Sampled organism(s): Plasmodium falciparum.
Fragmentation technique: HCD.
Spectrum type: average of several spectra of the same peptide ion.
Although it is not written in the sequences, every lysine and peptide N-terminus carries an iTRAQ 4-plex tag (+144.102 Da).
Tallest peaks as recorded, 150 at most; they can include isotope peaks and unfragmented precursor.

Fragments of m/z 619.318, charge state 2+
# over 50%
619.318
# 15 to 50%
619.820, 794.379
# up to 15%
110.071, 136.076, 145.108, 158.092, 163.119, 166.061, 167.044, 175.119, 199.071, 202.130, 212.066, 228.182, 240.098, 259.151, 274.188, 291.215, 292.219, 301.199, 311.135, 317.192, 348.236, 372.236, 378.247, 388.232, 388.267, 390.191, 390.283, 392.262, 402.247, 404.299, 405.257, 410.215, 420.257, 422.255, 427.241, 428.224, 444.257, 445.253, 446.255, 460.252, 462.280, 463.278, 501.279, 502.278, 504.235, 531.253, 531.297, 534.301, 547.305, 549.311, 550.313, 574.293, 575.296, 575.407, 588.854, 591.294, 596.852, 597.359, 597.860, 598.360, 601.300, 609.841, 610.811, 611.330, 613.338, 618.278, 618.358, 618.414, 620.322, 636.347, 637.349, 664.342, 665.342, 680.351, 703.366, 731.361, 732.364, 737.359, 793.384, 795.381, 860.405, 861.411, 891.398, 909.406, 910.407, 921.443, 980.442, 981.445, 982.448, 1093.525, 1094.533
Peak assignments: 136.076 imm. Y, 145.108 cleaved tag, 158.092 y1-NH3, 175.119 y1, 317.192 y3, 427.241 y4-H2O, 428.224 y4-NH3, 444.257 b3, 445.253 y4, 446.255 y4 13C, 501.279 b4, 502.278 b4 13C, 574.293 y5, 575.296 y5 13C, 610.811 precursor-NH3++, 619.318 precursor++, 619.820 precursor++ 13C, 620.322 precursor++ 13C2, 636.347 a5, 637.349 a5 13C, 664.342 b5, 665.342 b5 13C, 737.359 y6, 793.384 b6, 794.379 y7, 795.381 y7 13C, 891.398 y8-H2O, 909.406 y8, 910.407 y8 13C, 921.443 b7, 980.442 y9, 981.445 y9 13C, 982.448 y9 13C2
Proposed peptide: IADGYEQAAR
Confidence: 0.99
Not ruled out: none
Formula: C50[13C]3H84N15[15N]O18; Calculated monoisotopic mass: 1236.6220 Da